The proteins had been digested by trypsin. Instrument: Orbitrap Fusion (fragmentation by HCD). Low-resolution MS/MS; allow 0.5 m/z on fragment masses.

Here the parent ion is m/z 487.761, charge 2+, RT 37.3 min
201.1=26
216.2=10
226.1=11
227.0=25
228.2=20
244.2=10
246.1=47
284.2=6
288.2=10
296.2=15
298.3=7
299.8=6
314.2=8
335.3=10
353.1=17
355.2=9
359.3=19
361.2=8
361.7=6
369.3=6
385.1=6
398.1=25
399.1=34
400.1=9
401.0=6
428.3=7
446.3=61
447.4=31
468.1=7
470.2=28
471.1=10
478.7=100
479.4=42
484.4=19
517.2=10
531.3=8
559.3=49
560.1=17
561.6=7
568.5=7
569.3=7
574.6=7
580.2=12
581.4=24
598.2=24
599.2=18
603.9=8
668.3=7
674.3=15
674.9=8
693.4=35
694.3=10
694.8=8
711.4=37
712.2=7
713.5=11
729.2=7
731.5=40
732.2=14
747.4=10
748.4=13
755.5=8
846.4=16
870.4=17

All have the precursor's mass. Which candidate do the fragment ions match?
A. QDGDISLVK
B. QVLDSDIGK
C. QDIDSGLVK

A fits best. Totals of matched b and y ions: 9 for A, 4 for B and 7 for C.

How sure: 99%
Annotated peaks: b2-H2O (226.1), b2-NH3 (227.0), y2 (246.1), y3 (359.3), b4-H2O (398.1), b4-NH3 (399.1), b4-NH3 isotope (400.1), y4-H2O (428.3), y4 (446.3), prec-H2O 2+ (478.7), y5 (559.3), b6-H2O (598.2), y6 (674.3), b7 (729.2), y7 (731.5), y8 (846.4)